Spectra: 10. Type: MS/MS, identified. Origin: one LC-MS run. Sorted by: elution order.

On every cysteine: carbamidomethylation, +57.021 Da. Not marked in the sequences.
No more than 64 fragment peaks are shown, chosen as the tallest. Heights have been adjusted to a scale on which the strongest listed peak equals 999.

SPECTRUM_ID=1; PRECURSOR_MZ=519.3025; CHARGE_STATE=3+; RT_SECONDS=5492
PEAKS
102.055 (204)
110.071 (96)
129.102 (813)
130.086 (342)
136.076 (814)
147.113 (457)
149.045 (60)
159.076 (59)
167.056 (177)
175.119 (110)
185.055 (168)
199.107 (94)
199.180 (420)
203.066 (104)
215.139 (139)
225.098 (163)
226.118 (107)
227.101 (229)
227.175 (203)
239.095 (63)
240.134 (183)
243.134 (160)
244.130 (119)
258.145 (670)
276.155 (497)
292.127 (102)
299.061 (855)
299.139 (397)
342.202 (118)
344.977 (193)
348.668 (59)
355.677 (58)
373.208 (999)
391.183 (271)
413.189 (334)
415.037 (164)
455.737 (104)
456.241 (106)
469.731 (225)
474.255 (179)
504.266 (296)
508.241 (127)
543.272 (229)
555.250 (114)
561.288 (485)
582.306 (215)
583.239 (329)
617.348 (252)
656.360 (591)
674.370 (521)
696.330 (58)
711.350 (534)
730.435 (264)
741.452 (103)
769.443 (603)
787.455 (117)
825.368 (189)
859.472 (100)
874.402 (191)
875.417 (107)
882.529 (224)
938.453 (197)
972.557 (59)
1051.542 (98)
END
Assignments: 147.113 (y1), 276.155 (y2), 373.208 (y3), 474.255 (y4), 561.288 (y5), 674.370 (y6), 787.455 (y7), 227.175 (b2), 342.202 (b3), 656.360 (b6), 769.443 (b7), 882.529 (b8), 129.102 (y1-H2O), 130.086 (y1-NH3), 258.145 (y2-H2O), 456.241 (y4-H2O), 543.272 (y5-H2O), 199.180 (a2), 741.452 (a7), 199.107 (int(TP)), 215.139 (int(EI-CO)), 227.101 (int(PE)), 243.134 (int(EI)), 244.130 (int(DK)), 102.055 (immonium E)
Candidate: LLDKGEIIISTPEK, probability 99%
Calculated mass: 1554.8869 Da; Order not shown by the fragments: K4-E6

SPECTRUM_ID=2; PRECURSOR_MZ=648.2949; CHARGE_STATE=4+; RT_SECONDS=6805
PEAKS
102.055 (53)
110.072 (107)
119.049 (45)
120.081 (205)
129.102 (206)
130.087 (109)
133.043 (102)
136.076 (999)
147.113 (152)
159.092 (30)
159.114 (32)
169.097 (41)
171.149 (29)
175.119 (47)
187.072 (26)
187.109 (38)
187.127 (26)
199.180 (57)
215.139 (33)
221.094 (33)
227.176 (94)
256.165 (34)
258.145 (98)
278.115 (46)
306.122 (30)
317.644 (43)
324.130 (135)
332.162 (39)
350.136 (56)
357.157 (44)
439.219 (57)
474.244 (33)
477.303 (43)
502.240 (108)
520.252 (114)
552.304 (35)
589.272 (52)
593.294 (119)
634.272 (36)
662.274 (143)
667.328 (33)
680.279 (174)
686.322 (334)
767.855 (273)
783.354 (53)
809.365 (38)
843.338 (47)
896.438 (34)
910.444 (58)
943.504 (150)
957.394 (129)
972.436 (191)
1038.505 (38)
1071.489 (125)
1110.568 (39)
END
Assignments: 147.113 (y1), 439.219 (y3), 552.304 (y4), 667.328 (y5), 910.444 (y7), 1038.505 (y8), 593.294 (y9^2), 686.322 (y11^2), 767.855 (y12^2), 187.072 (b2), 324.130 (b3), 520.252 (b5), 680.279 (b6), 843.338 (b7), 957.394 (b8), 129.102 (y1-H2O), 130.087 (y1-NH3), 258.145 (y2-H2O), 306.122 (b3-H2O), 502.240 (b5-H2O), 662.274 (b6-H2O), 102.055 (a1), 221.094 (int(YG)), 278.115 (int(YN)), 350.136 (int(YGE)), 357.157 (int(PVC)), 110.072 (immonium H), 120.081 (immonium F), 133.043 (immonium C(cam)), 136.076 (immonium Y)
Candidate: EGHPVCYNVYGEFQDKDLYEK, probability 99%
Calculated mass: 2589.1482 Da; Order not shown by the fragments: E1-G2, P4-V5, G11-E12, D15-K16, Y19-E20

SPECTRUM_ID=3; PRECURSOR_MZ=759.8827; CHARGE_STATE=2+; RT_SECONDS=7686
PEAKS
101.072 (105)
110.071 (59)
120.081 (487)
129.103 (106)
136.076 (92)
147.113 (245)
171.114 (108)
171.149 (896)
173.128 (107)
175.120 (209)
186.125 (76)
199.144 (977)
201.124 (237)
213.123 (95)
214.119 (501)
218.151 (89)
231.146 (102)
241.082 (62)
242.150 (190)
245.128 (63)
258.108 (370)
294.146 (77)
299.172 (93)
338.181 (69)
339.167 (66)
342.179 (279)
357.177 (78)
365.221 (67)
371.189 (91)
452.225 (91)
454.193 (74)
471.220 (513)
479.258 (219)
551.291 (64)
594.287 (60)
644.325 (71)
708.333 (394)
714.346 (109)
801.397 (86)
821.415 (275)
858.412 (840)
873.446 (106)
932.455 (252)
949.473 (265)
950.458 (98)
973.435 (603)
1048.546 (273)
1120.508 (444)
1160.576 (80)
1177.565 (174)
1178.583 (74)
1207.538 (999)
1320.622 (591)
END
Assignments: 175.120 (y1), 338.181 (y2), 452.225 (y3), 551.291 (y4), 714.346 (y5), 801.397 (y6), 858.412 (y7), 973.435 (y8), 1120.508 (y9), 1207.538 (y10), 1320.622 (y11), 199.144 (b2), 950.458 (b9-H2O), 171.149 (a2), 173.128 (int(IS-CO)), 186.125 (int(VN-CO)), 201.124 (int(IS)), 214.119 (int(VN)), 120.081 (immonium F), 136.076 (immonium Y)
Candidate: VVISFDGSYVNYR, probability 99%
Calculated mass: 1517.7514 Da; Order not shown by the fragments: none

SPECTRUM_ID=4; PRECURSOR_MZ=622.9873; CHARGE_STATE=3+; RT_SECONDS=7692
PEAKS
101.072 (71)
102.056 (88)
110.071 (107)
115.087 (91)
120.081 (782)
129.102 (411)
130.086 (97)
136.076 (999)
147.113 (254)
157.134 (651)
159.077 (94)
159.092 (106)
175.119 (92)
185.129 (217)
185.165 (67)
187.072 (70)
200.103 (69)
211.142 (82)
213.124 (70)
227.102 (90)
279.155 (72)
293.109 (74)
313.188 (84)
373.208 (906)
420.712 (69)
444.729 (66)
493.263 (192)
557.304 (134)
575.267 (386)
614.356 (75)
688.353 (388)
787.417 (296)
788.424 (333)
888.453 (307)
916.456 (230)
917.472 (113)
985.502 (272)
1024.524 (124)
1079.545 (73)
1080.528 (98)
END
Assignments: 147.113 (y1), 373.208 (y3), 575.267 (y5), 688.353 (y6), 787.417 (y7), 916.456 (y8), 1079.545 (y9), 788.424 (b7), 1080.528 (b9), 129.102 (y1-H2O), 130.086 (y1-NH3), 157.134 (int(LA-CO)), 185.129 (int(LA)), 200.103 (int(AQ)), 227.102 (int(PE)), 313.188 (int(LAQ)), 101.072 (immonium Q), 102.056 (immonium E), 120.081 (immonium F), 136.076 (immonium Y)
Candidate: FKELAQAYEVLSDPEK, probability 90%
Calculated mass: 1865.9411 Da; Order not shown by the fragments: F1-A7, S12-D13, P14-E15

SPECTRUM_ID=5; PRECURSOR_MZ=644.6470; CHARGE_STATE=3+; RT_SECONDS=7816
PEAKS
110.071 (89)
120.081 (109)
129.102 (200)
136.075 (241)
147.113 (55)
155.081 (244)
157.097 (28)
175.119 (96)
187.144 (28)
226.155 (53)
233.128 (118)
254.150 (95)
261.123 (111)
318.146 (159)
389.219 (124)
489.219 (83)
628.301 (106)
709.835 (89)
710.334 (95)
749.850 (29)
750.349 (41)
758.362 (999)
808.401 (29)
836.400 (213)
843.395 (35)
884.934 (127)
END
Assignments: 175.119 (y1), 489.219 (y4), 628.301 (y10^2), 709.835 (y11^2), 758.362 (y12^2), 836.400 (y14^2), 884.934 (y15^2), 261.123 (b2), 318.146 (b3), 843.395 (y7-NH3), 749.850 (y12-NH3^2), 233.128 (a2), 129.102 (int(GV-CO)), 155.081 (int(PG)), 157.097 (int(GV)), 254.150 (int(PGV)), 120.081 (immonium F), 136.075 (immonium Y), 710.334 (y11^2 13C), 750.349 (y12-NH3^2 13C)
Candidate: YPGVPYTFFSQRPGCR, probability 99%
Calculated mass: 1930.9148 Da; Order not shown by the fragments: T7-R12, P13-C15

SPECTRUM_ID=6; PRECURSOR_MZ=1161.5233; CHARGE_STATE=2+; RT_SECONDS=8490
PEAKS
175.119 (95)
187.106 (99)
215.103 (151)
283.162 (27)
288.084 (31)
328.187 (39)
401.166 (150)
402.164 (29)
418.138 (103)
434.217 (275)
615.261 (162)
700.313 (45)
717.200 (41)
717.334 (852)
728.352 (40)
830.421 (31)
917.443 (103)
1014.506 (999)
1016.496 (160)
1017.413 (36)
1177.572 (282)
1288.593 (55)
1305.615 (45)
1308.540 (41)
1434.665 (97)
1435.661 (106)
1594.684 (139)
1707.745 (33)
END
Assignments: 175.119 (y1), 434.217 (y3), 717.334 (y6), 830.421 (y7), 917.443 (y8), 1177.572 (y10), 1305.615 (y11), 1434.665 (y12), 1594.684 (y13), 215.103 (b2), 328.187 (b3), 615.261 (b6), 728.352 (b7), 1017.413 (b9), 700.313 (y6-NH3), 1288.593 (y11-NH3), 187.106 (a2), 288.084 (int(DGD)), 401.166 (int(IDGD)), 418.138 (int(CEQ)), 1435.661 (y12 13C)
Candidate: DVIDGDLCEQFP[Oxidation]SLPADMQR, probability 99%
Calculated mass: 2321.0304 Da; Order not shown by the fragments: D1-V2, D4-D6, F11-P12, P15-D17, M18-Q19

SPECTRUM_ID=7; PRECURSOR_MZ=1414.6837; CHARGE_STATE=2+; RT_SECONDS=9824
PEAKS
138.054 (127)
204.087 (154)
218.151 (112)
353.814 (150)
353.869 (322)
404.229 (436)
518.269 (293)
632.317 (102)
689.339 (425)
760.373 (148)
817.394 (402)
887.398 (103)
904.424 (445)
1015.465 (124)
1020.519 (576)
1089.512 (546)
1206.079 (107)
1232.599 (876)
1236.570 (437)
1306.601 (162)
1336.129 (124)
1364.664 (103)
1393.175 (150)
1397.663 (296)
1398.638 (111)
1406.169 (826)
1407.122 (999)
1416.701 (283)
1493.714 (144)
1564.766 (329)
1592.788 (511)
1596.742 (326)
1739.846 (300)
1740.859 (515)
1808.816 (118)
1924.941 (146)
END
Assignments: 218.151 (y2), 404.229 (y3), 518.269 (y4), 632.317 (y5), 689.339 (y6), 760.373 (y7), 817.394 (y8), 904.424 (y9), 1089.512 (y11), 1236.570 (y12), 1596.742 (y15), 1808.816 (y17), 1020.519 (b9), 1232.599 (b11), 1493.714 (b13), 1592.788 (b14), 1739.846 (b15), 1924.941 (b17), 887.398 (y9-NH3), 1015.465 (y10-NH3), 1406.169 (prec-NH3^2), 1740.859 (b15 13C)
Candidate: TGPYGQIFRPDNFVFGQSGAGNNWAK, probability 99%
Calculated mass: 2827.3467 Da; Order not shown by the fragments: T1-R9, P10-D11, N12-F13, G16-Q17, A25-K26

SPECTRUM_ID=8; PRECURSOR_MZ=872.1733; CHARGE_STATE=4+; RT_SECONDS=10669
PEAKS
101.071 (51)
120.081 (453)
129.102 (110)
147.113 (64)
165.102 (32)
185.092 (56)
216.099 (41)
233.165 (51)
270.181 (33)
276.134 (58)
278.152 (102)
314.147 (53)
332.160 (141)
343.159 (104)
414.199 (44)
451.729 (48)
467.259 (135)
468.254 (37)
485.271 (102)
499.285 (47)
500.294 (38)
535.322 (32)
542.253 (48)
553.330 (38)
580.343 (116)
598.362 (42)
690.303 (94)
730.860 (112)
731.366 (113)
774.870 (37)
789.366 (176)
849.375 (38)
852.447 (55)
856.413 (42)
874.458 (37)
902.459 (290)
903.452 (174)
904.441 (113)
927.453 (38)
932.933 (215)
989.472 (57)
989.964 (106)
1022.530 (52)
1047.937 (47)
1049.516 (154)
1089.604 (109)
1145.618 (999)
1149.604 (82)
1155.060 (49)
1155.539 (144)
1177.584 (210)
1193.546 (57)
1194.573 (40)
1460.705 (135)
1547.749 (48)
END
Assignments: 147.113 (y1), 278.152 (y2), 856.413 (y7), 927.453 (y8), 1193.546 (y10), 1460.705 (y13), 730.860 (y13^2), 932.933 (y17^2), 989.472 (y18^2), 1155.060 (y21^2), 690.303 (b5), 789.366 (b6), 902.459 (b7), 451.729 (b7^2), 1049.516 (b8), 1177.584 (b9), 129.102 (y1-H2O), 904.441 (b15-H2O^2), 874.458 (a7), 185.092 (int(PS)), 276.134 (int(FQ)), 314.147 (int(PSF-H2O)), 332.160 (int(PSF)), 101.071 (immonium Q), 120.081 (immonium F), 731.366 (y13^2 13C)
Candidate: FRCPEVLFQPSFIGM[Oxidation]EAPGIHEATYNSIMK, probability 90%
Calculated mass: 3484.6618 Da; Order not shown by the fragments: F1-E5, P10-F12, G14-A17, P18-I20, H21-E22, T24-I28

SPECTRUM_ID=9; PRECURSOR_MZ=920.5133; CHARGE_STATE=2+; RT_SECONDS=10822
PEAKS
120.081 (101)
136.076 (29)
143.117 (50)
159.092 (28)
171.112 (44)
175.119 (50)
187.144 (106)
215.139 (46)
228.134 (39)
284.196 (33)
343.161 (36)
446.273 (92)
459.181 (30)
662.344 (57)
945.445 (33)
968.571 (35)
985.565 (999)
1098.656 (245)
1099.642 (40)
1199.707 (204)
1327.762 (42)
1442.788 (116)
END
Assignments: 175.119 (y1), 446.273 (y4), 662.344 (y6), 985.565 (y9), 1098.656 (y10), 1199.707 (y11), 1327.762 (y12), 1442.788 (y13), 171.112 (b2), 284.196 (b3), 143.117 (a2), 187.144 (int(TL-CO)), 215.139 (int(TL)), 228.134 (int(LN)), 343.161 (int(LND)), 459.181 (int(NDQT))
Candidate: GLLNDQTLPLLTDSALR, probability 99%
Calculated mass: 1839.0102 Da; Order not shown by the fragments: G1-L2, P9-L11, T12-D13, S14-L16

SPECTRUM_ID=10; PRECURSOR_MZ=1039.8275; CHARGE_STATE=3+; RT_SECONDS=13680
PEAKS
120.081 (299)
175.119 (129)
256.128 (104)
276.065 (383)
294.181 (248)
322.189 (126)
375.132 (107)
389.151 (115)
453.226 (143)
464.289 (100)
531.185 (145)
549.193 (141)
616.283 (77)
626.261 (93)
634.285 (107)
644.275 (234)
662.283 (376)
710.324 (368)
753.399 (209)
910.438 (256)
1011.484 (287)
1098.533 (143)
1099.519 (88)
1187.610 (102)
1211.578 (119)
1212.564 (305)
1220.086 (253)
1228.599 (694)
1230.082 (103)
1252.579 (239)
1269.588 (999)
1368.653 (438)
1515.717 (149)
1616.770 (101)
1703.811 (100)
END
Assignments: 175.119 (y1), 322.189 (y2), 453.226 (y3), 710.324 (y5), 910.438 (y7), 1011.484 (y8), 1098.533 (y9), 1212.564 (y10), 1269.588 (y11), 1368.653 (y12), 1515.717 (y13), 1616.770 (y14), 1703.811 (y15), 1228.599 (y23^2), 549.193 (b5), 662.283 (b6), 1252.579 (y11-NH3), 1220.086 (y23-NH3^2), 256.128 (b3-H2O), 531.185 (b5-H2O), 644.275 (b6-H2O), 634.285 (a6), 276.065 (int(CD)), 294.181 (int(PPV)), 375.132 (int(VCD)), 389.151 (int(CDI)), 464.289 (int(PPVGL)), 120.081 (immonium F)
Candidate: SSVCDIPPVGLSMASTFVGNSTSIQEMFR, probability 99%
Calculated mass: 3116.4617 Da; Order not shown by the fragments: S1-D5, P7-A14, S23-I24, Q25-E26

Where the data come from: Proteolysis: trypsin. Mass spectrometer used: Q Exactive.